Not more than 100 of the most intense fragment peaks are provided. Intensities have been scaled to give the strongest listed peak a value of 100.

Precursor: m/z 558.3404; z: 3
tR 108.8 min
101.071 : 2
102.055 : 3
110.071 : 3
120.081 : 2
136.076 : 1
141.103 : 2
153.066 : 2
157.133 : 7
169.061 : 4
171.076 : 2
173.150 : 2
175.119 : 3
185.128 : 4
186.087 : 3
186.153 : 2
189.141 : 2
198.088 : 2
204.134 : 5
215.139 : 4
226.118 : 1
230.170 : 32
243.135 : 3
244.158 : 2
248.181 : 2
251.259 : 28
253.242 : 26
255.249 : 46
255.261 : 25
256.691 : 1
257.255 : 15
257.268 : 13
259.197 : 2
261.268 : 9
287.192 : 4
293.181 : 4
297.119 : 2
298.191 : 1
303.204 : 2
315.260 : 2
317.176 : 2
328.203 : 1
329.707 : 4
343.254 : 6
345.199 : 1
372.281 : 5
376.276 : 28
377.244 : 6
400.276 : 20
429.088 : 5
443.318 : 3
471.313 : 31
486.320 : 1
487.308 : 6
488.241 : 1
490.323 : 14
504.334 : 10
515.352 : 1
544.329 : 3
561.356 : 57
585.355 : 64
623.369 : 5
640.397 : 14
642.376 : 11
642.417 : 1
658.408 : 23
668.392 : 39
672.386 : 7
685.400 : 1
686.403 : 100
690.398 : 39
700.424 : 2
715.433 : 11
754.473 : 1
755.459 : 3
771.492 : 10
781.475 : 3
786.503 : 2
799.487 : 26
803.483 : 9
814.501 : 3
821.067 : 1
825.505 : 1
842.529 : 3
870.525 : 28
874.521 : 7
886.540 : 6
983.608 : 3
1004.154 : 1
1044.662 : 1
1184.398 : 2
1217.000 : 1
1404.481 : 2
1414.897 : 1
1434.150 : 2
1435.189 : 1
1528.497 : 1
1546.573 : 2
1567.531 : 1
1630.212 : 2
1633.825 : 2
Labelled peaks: y1 (376.276), y2 (504.334), y3 (561.356), y4 (690.398), y5 (803.483), y6 (874.521), b1 (287.192), b2 (400.276), b3 (471.313), b4 (585.355), b5 (686.403), b6 (799.487), b7 (870.525), b8 (983.608), y2-H2O (486.320), y2-NH3 (487.308), y2-NH3^2 (244.158), y3-NH3 (544.329), y4-H2O (672.386), y11-NH3^2 (685.400), b5-H2O (668.392), b6-H2O (781.475), a1 (259.197), a2 (372.281), a3 (443.318), a5 (658.408), a6 (771.492), a7 (842.529), int LA-CO (157.133), int LA (185.128), int AN (186.087), int TL (215.139), int IE (243.135), imm Q (101.071), imm E (102.055), whole tag (230.170)
Candidates:
- (+229.16)-GLANTLAIEGQK(+229.16) 0.99
Modifications: a TMT 6/10/11-plex tag on the N-terminus and a TMT 6/10/11-plex tag on K12
Mass error: +4.1 ppm
Share of listed intensity explained: 64%
Organism: Cyprinodon variegatus
Observed mass: 1671.999 Da

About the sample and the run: This one is from Cyprinodon variegatus. Recorded for this sample: run type: fraction series; material: liver; sex: male; TMT mix: 5 ethinyl estradiol 100 ng/L pools and 5 solvent control (DMSO) pools; time: 7 days exposure. The proteins were cleaved with trypsin. The data come from LTQ Orbitrap Elite.